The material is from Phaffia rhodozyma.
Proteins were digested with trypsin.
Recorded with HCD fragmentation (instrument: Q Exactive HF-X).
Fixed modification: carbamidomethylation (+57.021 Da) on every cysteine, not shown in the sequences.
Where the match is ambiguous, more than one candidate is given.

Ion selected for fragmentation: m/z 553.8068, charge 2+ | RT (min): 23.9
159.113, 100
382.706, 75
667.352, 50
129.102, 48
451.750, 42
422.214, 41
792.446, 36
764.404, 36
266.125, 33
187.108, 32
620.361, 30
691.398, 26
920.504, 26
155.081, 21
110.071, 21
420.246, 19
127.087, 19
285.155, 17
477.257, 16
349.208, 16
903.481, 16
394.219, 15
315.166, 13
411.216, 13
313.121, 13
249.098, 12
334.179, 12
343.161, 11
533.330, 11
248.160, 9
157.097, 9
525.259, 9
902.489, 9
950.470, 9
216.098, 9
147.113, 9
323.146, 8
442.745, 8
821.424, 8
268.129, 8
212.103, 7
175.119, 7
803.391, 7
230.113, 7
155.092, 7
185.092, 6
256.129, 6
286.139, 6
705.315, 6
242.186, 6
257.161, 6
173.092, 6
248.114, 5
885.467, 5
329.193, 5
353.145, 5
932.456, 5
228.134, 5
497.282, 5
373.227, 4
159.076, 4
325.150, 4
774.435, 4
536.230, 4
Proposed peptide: SVQTASLATTK
Est. probability: 99%
Mass error: +1.0 ppm
Intensity explained: 43%
Cleavages seen: 9 of 10
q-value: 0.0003
Source protein: Elongation factor 3 (A0A0F7SH72)
Precursor neutral mass: 1105.599 Da
Residues the ladder does not order: S1-V2
Annotation: 129.102 = y1-H2O; 147.113 = y1; 159.113 = a2; 187.108 = b2; 248.160 = y2; 315.166 = b3; 349.208 = y3; 420.246 = y4; 451.750 = y9-H2O²⁺; 533.330 = y5; 620.361 = y6; 691.398 = y7; 774.435 = y8-H2O; 792.446 = y8; 902.489 = y9-H2O; 903.481 = y9-NH3; 920.504 = y9